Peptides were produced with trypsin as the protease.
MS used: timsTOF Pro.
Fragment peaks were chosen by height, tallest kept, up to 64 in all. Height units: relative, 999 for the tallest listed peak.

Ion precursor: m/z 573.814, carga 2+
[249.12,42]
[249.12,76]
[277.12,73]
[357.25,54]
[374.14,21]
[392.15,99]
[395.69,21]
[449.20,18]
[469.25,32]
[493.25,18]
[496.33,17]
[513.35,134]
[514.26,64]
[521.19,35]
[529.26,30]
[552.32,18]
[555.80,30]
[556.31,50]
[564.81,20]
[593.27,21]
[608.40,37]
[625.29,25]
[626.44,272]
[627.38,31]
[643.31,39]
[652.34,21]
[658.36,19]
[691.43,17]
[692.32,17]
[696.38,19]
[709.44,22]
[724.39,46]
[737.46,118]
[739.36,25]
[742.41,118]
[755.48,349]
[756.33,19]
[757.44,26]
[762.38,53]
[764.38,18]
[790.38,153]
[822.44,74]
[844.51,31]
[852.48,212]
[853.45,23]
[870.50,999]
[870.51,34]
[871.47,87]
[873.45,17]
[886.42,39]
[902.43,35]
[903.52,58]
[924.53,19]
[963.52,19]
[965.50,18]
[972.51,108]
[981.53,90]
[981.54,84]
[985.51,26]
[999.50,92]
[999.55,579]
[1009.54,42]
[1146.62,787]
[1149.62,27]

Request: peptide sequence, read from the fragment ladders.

The 2+ precursor at m/z 573.814 corresponds to a neutral mass of 1145.613 Da.

Beginning at water plus a proton (19.018), read the y ions from the C-terminus:
y 357.25: +338.23 = residues left unassigned
y 513.35: +156.10 = R
y 626.44: +113.09 = L/I
y 755.48: +129.04 = E
y 870.50: +115.02 = D
y 999.55: +129.05 = E
Last y ion to whole peptide (MH+): 147.07 = F

b series | from N-terminus | start H+ (1.007):
b2 277.12: +276.11 = a gap that fits E + F (order open)
b3 392.15: +115.03 = D
b4 521.19: +129.04 = E
b6 790.38: +269.19 = a gap that fits L/I + R (order open)
Mass difference, last b ion to MH+ minus H2O: 338.23 = residues left unassigned

Result: FEDELR<gap 338.23>, incomplete where a mass is shown. Each L may be isoleucine.

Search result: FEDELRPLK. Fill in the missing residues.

The gap of 338.23 is PLK, calculated 338.232.
Its calculated mass is 1145.608 Da, and the precursor gives 1145.613.

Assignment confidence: 0.99
Peak annotations:
  249.12 a2
  277.12 b2
  357.25 y3
  374.14 b3-H2O
  392.15 b3
  395.69 b6^2
  496.33 y4-NH3
  513.35 y4
  514.26 int(DELR)
  521.19 b4
  564.81 precursor-H2O^2
  626.44 y5
  737.46 y6-H2O
  755.48 y6
  762.38 a6
  790.38 b6
  870.50 y7
  981.54 y8-H2O
  999.55 y8
  1146.62 precursor